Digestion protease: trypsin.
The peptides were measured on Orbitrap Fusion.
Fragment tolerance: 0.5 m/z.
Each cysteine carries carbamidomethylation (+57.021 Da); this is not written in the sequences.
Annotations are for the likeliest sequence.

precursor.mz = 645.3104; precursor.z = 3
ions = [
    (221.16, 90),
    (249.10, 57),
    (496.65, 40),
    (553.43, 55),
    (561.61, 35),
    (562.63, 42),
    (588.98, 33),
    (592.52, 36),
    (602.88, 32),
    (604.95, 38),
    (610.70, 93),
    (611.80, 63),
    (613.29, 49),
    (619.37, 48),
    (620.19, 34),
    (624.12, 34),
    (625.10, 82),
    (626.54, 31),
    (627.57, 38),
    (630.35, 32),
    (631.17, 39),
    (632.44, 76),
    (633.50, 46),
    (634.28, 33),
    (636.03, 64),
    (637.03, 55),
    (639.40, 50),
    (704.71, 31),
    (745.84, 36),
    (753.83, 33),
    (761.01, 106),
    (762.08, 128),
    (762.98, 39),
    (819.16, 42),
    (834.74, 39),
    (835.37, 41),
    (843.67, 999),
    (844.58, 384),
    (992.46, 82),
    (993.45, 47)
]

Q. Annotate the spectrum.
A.
221.16 → a2
249.10 → b2
496.65 → b8(2+)
604.95 → y10(2+)
613.29 → b5
632.44 → y6
762.08 → y13(2+)
843.67 → y14(2+)
992.46 → b8
993.45 → b8 iso1

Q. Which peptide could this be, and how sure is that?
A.
- TFYNSIEHFYAMVPSK (99%)

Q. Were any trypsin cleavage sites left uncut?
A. The peptide contains none.

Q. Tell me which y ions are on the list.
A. y6, y10, y13 and y14.

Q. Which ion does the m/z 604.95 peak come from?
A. The peak at m/z 604.95 belongs to y10(2+), i.e. the last 10 residues (EHFYAMVPSK), charge 2+.